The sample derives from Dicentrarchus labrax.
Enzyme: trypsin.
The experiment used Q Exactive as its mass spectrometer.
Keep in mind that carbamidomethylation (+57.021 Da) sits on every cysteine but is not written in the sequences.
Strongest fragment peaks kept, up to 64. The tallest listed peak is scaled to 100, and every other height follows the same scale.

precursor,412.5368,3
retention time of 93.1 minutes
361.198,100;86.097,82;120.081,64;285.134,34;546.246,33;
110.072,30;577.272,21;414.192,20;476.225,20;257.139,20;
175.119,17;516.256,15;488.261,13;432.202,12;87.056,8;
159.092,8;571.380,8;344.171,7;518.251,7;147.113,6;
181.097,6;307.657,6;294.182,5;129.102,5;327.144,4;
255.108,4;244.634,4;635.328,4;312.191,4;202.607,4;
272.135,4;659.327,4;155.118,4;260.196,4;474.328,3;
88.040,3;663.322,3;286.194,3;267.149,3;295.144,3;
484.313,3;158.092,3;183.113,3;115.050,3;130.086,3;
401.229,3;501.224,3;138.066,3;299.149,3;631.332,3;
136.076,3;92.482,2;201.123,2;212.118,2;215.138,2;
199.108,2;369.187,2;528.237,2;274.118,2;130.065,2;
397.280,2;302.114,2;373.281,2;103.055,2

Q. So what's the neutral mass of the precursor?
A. That works out to 1234.589 Da: (m/z − 1.00728) × 3.

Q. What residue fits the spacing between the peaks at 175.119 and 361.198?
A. Spacing 186.079 -> tryptophan (W), residue mass 186.079.

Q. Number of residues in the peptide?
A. The peptide has 9 residues.

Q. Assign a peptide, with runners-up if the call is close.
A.
1. HFFNITDWR (0.99)

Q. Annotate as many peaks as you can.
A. 86.097 immonium L/I | 87.056 immonium N | 88.040 immonium D | 110.072 immonium H | 120.081 immonium F | 158.092 y1-NH3 | 159.092 immonium W | 175.119 y1 | 215.138 internal IT | 257.139 a2 | 267.149 internal FF-CO | 274.118 internal DW-CO | 285.134 b2 | 295.144 internal FF | 302.114 internal DW | 344.171 y2-NH3 | 361.198 y2 | 414.192 b3-H2O | 432.202 b3 | 476.225 y3 | 518.251 a4 | 528.237 b4-H2O | 546.246 b4 | 577.272 y4 | 631.332 a5 | 659.327 b5
Likely also present: DRPFFPTLIK, 3+, precursor 411.90. Ions: 147.113 y1 | 260.196 y2 | 272.135 b2 | 369.187 b3 | 373.281 y3 | 474.328 y4 | 516.256 b4 | 571.380 y5 | 663.322 b5